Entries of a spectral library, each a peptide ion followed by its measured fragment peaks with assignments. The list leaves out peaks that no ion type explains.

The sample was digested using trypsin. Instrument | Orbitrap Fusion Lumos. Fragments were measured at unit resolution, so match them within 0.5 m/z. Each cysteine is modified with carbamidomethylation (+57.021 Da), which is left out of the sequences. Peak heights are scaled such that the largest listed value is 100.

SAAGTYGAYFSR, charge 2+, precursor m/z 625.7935
159.0 : 15 "b2" / 212.2 : 4 "b3-H2O" / 230.1 : 9 "b3" / 262.2 : 3 "y2" / 287.2 : 4 "b4"
370.2 : 10 "b5-H2O" / 388.2 : 8 "b5" / 409.3 : 8 "y3" / 432.4 : 6 "y7++" / 473.7 : 10 "y8-H2O++"
482.7 : 4 "y8++" / 502.3 : 13 "y9-H2O++" / 533.3 : 4 "b6-H2O" / 538.0 : 16 "y10-H2O++" / 572.3 : 21 "y4"
573.2 : 4 "y4 M+1" / 643.3 : 16 "y5" / 700.4 : 89 "y6" / 863.4 : 100 "y7" / 946.5 : 3 "y8-H2O"
964.5 : 38 "y8" / 1003.5 : 20 "y9-H2O" / 1021.5 : 88 "y9" / 1074.6 : 12 "y10-H2O" / 1092.6 : 51 "y10"
Posterior probability: 0.99

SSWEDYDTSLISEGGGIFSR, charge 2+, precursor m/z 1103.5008
693.4 : 45 "y7" / 804.4 : 12 "y8-H2O" / 822.4 : 22 "y8" / 909.5 : 100 "y9" / 1022.6 : 62 "y10"
1135.6 : 43 "y11" / 1222.7 : 46 "y12" / 1323.7 : 60 "y13" / 1438.8 : 63 "y14" / 1601.9 : 36 "y15"
1716.9 : 34 "y16" / 1846.0 : 15 "y17"
Posterior probability: 0.99